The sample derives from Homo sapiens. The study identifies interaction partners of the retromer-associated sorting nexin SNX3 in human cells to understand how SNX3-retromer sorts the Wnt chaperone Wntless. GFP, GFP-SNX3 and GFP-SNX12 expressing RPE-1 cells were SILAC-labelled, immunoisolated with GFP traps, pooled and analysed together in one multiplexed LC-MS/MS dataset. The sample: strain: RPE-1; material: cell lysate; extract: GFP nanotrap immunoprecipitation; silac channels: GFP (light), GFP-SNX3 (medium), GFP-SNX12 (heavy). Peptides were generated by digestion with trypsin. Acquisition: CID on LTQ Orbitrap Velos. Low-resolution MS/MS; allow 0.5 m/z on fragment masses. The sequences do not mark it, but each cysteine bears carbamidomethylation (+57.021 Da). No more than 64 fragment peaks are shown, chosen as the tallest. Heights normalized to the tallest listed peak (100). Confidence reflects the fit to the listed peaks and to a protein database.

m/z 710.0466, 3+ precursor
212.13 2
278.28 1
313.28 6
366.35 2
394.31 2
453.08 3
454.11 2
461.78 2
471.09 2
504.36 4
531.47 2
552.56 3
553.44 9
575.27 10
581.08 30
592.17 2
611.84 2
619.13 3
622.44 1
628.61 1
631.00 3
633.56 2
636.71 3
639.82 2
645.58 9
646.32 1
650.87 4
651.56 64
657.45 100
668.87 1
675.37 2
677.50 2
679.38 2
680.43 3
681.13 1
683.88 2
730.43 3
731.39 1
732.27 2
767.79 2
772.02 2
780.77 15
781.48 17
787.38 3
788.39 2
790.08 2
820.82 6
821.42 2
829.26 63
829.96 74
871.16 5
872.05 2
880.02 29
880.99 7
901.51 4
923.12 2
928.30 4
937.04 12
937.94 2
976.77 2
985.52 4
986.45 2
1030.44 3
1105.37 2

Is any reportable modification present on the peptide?
Yes. What should be reported: a heavy SILAC label on R9 and a heavy SILAC label on R20.

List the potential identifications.
ASPNTPPGR[+6.0201]VDENGPELLPR[+6.0201] (99%)

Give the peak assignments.
b5+ at 471.09, y4+ at 504.36, y15+++ at 553.44, y16-H2O+++ at 581.08, y18-H2O+++ at 651.56, y18+++ at 657.45, y6+ at 730.43, y6+ isotope at 731.39, y13++ at 732.27, y14++ at 780.77, y7+ at 787.38, y7+ isotope at 788.39, y15++ at 829.26, y16++ at 880.02, y8+ at 901.51, y17++ at 937.04, y18++ at 985.52, y9+ at 1030.44